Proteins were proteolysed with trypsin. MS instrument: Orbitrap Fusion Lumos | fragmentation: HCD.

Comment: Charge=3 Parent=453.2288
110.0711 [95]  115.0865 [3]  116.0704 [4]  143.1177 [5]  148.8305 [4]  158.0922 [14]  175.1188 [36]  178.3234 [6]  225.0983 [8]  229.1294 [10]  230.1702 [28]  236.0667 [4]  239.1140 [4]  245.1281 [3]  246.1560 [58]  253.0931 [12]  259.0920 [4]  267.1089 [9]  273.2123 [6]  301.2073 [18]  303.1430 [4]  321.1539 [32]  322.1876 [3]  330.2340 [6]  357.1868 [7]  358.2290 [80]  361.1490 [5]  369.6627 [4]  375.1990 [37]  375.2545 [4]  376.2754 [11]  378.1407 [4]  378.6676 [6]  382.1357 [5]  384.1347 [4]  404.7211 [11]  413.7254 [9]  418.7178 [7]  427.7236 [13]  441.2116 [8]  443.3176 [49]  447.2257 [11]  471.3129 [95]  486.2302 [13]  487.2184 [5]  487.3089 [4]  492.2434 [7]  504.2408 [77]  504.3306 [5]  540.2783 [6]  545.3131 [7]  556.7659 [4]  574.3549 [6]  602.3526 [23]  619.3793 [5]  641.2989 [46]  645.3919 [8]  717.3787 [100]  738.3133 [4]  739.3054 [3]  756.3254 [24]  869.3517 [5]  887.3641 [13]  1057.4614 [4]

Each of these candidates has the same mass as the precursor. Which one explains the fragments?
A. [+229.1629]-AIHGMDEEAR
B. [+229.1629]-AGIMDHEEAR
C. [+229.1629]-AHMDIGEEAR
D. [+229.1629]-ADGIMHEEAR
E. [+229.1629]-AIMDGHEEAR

Select B ([+229.1629]-AGIMDHEEAR).

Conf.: secure, 99%
Annotation:
- Imm-H, 110.0711
- y1-NH3, 158.0922
- y1, 175.1188
- internal-DH-CO, 225.0983
- y2-NH3, 229.1294
- cleaved tag, 230.1702
- internal-HE-CO, 239.1140
- y2, 246.1560
- internal-DH, 253.0931
- internal-EE, 259.0920
- internal-HE, 267.1089
- a1, 273.2123
- b1, 301.2073
- y5^2+, 321.1539
- a2, 330.2340
- y3-H2O, 357.1868
- b2, 358.2290
- y6-H2O^2+, 369.6627
- y3, 375.1990
- y6^2+, 378.6676
- internal-DHE, 382.1357
- internal-MDH, 384.1347
- b6-H2O^2+, 418.7178
- b6^2+, 427.7236
- a3, 443.3176
- precursor-H2O^3+, 447.2257
- b3, 471.3129
- y4-H2O, 486.2302
- y4-NH3, 487.2184
- b7^2+, 492.2434
- y4, 504.2408
- b8^2+, 556.7659
- a4, 574.3549
- b4, 602.3526
- y5, 641.2989
- b5, 717.3787
- y6-H2O, 738.3133
- y6-NH3, 739.3054
- y6, 756.3254
- y7-H2O, 869.3517
- y7, 887.3641